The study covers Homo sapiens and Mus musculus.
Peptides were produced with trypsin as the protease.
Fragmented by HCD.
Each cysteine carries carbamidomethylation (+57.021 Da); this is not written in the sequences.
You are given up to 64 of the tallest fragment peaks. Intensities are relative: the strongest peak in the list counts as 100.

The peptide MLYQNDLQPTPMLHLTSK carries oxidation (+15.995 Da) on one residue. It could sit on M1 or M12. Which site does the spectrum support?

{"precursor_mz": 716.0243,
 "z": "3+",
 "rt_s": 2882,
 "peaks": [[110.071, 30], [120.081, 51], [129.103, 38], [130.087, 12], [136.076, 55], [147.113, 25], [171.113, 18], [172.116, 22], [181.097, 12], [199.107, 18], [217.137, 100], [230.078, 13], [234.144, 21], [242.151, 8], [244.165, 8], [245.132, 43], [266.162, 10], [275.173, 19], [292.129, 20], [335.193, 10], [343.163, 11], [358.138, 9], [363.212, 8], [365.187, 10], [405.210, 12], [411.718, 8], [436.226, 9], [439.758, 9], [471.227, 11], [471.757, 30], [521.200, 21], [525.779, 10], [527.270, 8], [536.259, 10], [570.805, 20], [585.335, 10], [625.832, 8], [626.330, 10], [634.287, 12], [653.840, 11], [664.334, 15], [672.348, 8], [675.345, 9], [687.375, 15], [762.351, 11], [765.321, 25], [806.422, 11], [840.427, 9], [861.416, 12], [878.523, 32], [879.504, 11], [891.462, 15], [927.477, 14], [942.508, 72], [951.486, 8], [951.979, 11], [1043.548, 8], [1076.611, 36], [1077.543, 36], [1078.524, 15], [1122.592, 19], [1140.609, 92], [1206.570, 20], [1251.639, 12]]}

The site is M12: MLYQNDLQPTPM[Oxidation]LHLTSK. The signal assigned to b2 at 245.132, y8 at 942.508 and y10 at 1140.609 is compatible with M12 and not with M1.

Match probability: 99%
Annotated peaks:
a2	217.137
y10	1140.609
y8	942.508
Imm-Y	136.076
b2	245.132
y1-H2O	129.103
y10-CH4SO	1076.611
y8^2	471.757
Imm-H	110.071
b6	765.321
y1	147.113
y2	234.144
int. YQND	521.200
int. YQ	292.129
y10^2	570.805
y10-H2O	1122.592
int. PT-CO	171.113
int. PT	199.107
int. ND	230.078
int. LYQ	405.210
int. PT-H2O	181.097
y1-NH3	130.087
y11-NH3	1251.639
int. NDL	343.163
y5	585.335
y3	335.193
y11-NH3^2	626.330
b4	536.259
y8-CH4SO^2	439.758
int. QND	358.138
y17^3	672.348
int. LQ	242.151
y11-H2O^2	625.832
y9	1043.548